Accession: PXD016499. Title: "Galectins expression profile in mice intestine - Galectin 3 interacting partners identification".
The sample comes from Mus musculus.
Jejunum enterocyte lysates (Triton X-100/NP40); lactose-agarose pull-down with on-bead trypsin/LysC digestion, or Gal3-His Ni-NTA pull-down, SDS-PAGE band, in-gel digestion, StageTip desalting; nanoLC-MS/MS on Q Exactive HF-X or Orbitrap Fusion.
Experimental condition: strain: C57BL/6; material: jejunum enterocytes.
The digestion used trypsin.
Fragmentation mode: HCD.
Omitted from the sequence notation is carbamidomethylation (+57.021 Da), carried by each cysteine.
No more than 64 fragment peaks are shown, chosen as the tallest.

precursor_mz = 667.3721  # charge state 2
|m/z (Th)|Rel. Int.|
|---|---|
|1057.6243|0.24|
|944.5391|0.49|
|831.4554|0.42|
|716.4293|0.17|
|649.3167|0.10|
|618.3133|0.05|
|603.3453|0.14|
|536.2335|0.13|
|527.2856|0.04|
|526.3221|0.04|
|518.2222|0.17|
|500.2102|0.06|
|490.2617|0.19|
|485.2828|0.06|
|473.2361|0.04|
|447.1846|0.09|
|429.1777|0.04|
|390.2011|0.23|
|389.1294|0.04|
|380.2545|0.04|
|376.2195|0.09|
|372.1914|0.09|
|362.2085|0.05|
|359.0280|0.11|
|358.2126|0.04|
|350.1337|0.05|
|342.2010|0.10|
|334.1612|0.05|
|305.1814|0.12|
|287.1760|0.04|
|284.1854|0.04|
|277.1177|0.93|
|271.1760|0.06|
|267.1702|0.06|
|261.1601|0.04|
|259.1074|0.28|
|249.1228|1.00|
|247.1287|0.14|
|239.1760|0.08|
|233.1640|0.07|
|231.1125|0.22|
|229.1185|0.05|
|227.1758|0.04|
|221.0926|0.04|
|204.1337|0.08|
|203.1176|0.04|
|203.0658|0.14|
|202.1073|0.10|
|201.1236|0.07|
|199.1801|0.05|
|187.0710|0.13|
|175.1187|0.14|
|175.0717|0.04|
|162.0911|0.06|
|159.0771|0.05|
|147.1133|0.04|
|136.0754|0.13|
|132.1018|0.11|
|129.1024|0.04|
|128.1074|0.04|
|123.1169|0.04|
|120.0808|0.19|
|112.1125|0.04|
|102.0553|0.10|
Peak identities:
y1	147.1133
y2	204.1337
y3	305.1814
y4	376.2195
y5	490.2617
y6	603.3453
y7	716.4293
y8	831.4554
y9	944.5391
y10	1057.6243
b2	277.1177
b3	390.2011
b5	618.3133
y1-H2O	129.1024
y5-NH3	473.2361
b2-H2O	259.1074
b3-H2O	372.1914
a1	102.0553
a2	249.1228
a3	362.2085
int(TG)	159.0771
int(LL-CO)	199.1801
int(LD-CO)	201.1236
int(LL)	227.1758
int(LD)	229.1185
int(FL-CO)	233.1640
int(FL)	261.1601
int(LLD)	342.2010
immonium F	120.0808
First choice: (ac)-SFLLDLLNATGK (75%) / anything else (25%)
Neutral mass: 1332.730 Da